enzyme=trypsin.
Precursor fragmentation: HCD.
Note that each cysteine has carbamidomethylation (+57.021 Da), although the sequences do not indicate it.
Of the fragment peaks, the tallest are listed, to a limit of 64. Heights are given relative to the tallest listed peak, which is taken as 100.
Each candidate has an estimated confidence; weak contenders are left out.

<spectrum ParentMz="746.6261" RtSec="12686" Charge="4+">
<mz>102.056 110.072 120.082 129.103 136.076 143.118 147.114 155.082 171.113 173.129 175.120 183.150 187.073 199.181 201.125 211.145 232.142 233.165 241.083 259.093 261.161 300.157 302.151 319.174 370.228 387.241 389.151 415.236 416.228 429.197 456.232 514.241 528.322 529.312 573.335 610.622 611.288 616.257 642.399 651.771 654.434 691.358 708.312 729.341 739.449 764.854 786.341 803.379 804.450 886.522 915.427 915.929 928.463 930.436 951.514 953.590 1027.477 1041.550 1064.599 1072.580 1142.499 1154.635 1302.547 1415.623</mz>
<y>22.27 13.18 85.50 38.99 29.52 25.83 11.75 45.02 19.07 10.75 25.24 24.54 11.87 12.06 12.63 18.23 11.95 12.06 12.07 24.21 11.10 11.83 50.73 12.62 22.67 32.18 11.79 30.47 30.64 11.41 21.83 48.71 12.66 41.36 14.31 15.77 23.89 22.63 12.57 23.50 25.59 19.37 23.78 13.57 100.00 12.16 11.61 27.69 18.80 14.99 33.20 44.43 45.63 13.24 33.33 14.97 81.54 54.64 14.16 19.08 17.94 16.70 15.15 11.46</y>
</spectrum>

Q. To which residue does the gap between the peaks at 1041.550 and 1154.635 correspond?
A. Observed difference: 113.085. Matching residue: leucine or isoleucine (L/I). Residue mass: 113.084.

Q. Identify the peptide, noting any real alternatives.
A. LKGIEEEEILPGFILCDPSNLCHSGR (very strong)

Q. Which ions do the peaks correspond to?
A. 175.12 (y1); 232.14 (y2); 319.17 (y3); 456.23 (y4); 616.26 (y5); 729.34 (y6); 930.44 (y8); 1027.48 (y9); 514.24 (y9^2); 1142.50 (y10); 1302.55 (y11); 651.77 (y11^2); 1415.62 (y12); 708.31 (y12^2); 764.85 (y13^2); 915.43 (y16^2); 610.62 (y16^3); 928.46 (b8); 1041.55 (b9); 1154.64 (b10); 302.15 (y3-NH3); 143.12 (internal GI-CO); 155.08 (internal PG); 171.11 (internal GI); 183.15 (internal LP-CO); 211.15 (internal LP); 233.17 (internal FI-CO); 241.08 (internal EE-H2O); 259.09 (internal EE); 261.16 (internal FI); 300.16 (internal GIE); 389.15 (internal LCD); 415.24 (internal LPGF); 429.20 (internal GIEE); 528.32 (internal PGFIL); 102.06 (imm(E)); 110.07 (imm(H)); 120.08 (imm(F)); 915.93 (y16^2 isotope)